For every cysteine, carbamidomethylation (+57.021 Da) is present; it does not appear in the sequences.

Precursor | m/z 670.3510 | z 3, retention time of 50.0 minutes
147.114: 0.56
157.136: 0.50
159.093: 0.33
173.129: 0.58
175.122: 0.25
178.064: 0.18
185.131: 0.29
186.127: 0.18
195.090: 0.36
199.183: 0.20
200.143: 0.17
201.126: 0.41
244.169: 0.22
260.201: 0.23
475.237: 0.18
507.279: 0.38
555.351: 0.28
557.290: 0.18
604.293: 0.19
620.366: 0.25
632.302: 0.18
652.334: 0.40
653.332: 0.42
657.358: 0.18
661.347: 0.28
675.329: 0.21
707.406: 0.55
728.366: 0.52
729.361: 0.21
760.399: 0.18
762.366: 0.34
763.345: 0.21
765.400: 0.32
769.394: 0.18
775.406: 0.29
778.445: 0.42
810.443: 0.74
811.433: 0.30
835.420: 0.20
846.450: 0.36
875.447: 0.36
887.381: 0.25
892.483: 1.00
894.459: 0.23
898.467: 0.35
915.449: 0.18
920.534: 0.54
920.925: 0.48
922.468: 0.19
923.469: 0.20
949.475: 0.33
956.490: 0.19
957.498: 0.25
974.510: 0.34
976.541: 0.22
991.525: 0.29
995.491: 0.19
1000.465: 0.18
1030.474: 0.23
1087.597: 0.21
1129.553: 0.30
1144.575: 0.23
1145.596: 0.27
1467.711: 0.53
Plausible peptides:
#1 ALSSSADDASLVNASISSSVK - highly likely
Modifications: none
Error: +17.5 ppm
Intensity explained: 30%
Cleavages seen: 9 of 20
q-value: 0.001
From protein: Anillin (ANLN, Q9NQW6)
Location: 272-292
Taxon: Homo sapiens
Observed mass: 2008.031 Da
Identified fragments: y1 (147.11) | a2 (157.14) | b2 (185.13) | a3 (244.17) | y5 (507.28) | y6 (620.37) | b7 (632.30) | y7 (707.41) | y8 (778.45) | y9-17 (875.45) | b10-18 (887.38) | y9 (892.48) | y10-17 (974.51) | y10 (991.53) | b11-18 (1000.47) | y11-17 (1087.60)

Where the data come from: Taxonomy: Homo sapiens. Experimental condition: strain: HK-2; material: cells; treatment: sodium oxalate. Proteins were proteolysed with trypsin. Fragmentation: HCD; instrument: Q Exactive.